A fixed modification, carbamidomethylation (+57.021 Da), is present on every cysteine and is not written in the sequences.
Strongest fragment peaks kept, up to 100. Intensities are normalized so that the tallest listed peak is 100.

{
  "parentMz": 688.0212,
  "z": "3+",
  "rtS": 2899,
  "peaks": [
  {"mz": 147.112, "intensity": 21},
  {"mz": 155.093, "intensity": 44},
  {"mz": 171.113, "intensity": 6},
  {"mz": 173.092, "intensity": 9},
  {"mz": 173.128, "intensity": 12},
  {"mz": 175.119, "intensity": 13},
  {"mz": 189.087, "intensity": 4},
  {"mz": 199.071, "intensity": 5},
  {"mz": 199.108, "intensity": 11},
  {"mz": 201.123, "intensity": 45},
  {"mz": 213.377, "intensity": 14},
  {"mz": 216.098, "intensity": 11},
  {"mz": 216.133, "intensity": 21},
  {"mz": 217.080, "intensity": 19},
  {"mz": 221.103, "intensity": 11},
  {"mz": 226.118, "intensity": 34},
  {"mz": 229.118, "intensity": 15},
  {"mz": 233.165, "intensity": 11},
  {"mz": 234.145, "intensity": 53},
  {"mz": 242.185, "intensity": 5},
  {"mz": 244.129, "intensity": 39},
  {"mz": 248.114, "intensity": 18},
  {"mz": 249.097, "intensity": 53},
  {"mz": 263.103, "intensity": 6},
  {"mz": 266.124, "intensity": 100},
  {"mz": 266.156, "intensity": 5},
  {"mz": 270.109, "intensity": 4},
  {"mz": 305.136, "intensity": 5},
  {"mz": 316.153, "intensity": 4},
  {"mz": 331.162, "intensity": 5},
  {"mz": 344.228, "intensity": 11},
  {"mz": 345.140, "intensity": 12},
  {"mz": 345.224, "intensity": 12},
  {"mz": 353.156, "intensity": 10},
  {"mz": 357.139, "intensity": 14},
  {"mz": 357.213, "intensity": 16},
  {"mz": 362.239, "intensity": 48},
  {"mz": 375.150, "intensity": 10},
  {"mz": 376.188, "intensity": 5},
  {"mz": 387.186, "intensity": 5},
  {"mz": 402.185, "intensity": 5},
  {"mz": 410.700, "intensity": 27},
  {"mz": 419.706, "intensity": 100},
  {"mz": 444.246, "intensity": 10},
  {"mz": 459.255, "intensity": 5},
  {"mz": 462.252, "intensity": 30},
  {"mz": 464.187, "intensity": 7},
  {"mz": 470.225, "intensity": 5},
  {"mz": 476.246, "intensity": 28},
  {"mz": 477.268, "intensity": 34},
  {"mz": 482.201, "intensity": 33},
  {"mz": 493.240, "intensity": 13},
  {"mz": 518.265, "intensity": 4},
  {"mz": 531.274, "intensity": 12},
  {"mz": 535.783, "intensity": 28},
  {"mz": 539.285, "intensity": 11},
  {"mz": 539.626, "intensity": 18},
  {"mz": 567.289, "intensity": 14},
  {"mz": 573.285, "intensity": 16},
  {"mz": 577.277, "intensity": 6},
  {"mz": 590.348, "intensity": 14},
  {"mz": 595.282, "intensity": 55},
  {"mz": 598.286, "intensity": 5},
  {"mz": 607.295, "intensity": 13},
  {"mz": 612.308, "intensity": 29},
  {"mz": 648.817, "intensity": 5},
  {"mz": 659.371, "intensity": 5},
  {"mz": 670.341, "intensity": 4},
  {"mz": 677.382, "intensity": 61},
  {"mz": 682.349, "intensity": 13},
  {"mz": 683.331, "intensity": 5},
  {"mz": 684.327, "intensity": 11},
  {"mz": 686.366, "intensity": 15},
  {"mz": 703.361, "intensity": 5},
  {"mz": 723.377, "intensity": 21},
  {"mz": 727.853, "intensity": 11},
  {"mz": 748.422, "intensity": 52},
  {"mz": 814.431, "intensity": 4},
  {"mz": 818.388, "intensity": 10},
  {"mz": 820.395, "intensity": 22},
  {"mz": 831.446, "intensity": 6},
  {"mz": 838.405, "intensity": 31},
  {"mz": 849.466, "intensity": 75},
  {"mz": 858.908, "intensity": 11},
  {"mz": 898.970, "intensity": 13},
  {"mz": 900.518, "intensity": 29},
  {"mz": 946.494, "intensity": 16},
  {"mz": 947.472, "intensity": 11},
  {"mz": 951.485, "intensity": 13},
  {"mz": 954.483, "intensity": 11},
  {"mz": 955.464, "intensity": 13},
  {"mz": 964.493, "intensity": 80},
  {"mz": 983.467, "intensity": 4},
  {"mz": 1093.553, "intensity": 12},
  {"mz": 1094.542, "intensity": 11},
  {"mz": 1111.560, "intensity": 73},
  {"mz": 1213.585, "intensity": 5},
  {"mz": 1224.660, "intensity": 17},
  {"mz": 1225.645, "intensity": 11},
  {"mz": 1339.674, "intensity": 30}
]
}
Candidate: HQSELKDIFDTASIDKSK (very strong)
Elemental formula: C89H144N24O32
Theoretical neutral mass: 2061.0378 Da
Bond coverage: 16 of 17
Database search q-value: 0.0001
Source protein: Reelin (DPMN_131701, A0A9D4FR46)
Position in protein: 1725-1742
Measured neutral mass: 2061.042 Da
Residues the ladder does not order: H1-Q2
Annotated peaks:
419.706	b7++
266.124	b2+
964.493	y9+
849.466	y8+
1111.560	y10+
677.382	y6+
595.282	b5+
249.097	b2-NH3+
234.145	y2+
748.422	y7+
362.239	y3+
201.123	internal SI
244.129	internal KD
477.268	y4+
482.201	b4+
838.405	b7+
1339.674	y12+
476.246	b8++
410.700	b7-H2O++
820.395	b7-H2O+
216.133	y2-H2O+
723.377	b6+
147.112	y1+
217.080	internal SE
248.114	b2-H2O+
357.213	internal LKD
229.118	internal DI
567.289	a5+
590.348	y5+
682.349	parent-NH3+++
607.295	b10++
898.970	y16++
951.485	b8+
1093.553	y10-H2O+
173.128	internal SI-CO
345.140	internal QSE
947.472	y9-NH3+
344.228	y3-H2O+
216.098	internal QS
684.327	b12-H2O++
954.483	y17-NH3++
1094.542	y10-NH3+
727.853	b13-H2O++
353.156	b3+
444.246	internal SIDK
375.150	internal DTAS
173.092	internal TA
464.187	b4-H2O+
263.103	internal FD
577.277	b5-H2O+
242.185	internal LK
331.162	internal DKS
459.255	y4-H2O+
1213.585	b10+
199.071	internal SE-H2O
387.186	internal ASID
648.817	b11-H2O++
376.188	internal DIF
659.371	y6-H2O+
598.286	b10-H2O++
670.341	y12++
189.087	internal SE-CO

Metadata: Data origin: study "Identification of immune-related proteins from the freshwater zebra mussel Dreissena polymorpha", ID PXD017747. In terms of species, the sample is from Dreissena polymorpha. The digestion used trypsin. Instrument for these spectra: Q Exactive HF.